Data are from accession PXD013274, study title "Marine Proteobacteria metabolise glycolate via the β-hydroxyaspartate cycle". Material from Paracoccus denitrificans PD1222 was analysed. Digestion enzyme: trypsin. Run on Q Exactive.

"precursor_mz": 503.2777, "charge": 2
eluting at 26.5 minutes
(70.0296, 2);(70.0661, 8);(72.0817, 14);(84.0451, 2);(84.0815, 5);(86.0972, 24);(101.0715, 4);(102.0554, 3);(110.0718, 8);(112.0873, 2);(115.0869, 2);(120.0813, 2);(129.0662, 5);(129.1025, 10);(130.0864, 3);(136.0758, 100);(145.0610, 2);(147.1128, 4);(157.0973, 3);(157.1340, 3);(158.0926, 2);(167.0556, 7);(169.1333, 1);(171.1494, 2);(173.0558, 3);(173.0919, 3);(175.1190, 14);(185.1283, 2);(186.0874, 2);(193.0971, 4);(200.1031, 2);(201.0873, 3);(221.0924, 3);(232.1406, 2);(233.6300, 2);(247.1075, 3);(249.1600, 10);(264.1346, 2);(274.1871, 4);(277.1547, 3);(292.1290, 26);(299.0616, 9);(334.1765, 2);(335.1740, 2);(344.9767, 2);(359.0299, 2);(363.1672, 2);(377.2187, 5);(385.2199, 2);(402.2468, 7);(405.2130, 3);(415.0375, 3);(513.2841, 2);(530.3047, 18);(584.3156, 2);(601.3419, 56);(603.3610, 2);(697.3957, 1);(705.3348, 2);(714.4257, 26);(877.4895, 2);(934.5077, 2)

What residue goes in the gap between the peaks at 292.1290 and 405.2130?
With a residue mass of 113.0841, leucine or isoleucine (L/I) matches the gap of 113.0840.

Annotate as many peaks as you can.
y1 +R at 175.12; y2 +V at 274.19; y3 +Q at 402.25; y4 +Q at 530.30; y5 +A at 601.34; y6 +L at 714.43; y7 +Y at 877.49; y8 +G at 934.51; b2 +AG at 129.07; b3 +Y at 292.13; b4 +L at 405.21; y1-17 at 158.09; y3-17 at 385.22; y5-17 at 584.32; y6-17 at 697.40; a2 at 101.07; a3 at 264.13; a4 at 377.22; int. LA-28 at 157.13; int. LA at 185.13; int. GY-28 at 193.10; int. AQ at 200.10; int. GY at 221.09; int. YL-28 at 249.16; int. YL at 277.15; int. GYL at 334.18; immonium V at 72.08; immonium Q-17 at 84.05; immonium L/I at 86.10; immonium R-17 at 112.09; immonium Y at 136.08

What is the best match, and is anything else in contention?
AGYLAQQVR (firm, 99%)

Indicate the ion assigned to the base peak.
Peak at m/z 136.0758, assigned immonium Y: the immonium ion of tyrosine.

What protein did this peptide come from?
Cation/acetate symporter ActP (Pden_4211, A1B9T1), residues 550 to 558.

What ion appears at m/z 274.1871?
Identity of m/z 274.1871: y2 - the last 2 residues (VR), charge 1+.

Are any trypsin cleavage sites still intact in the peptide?
No missed sites.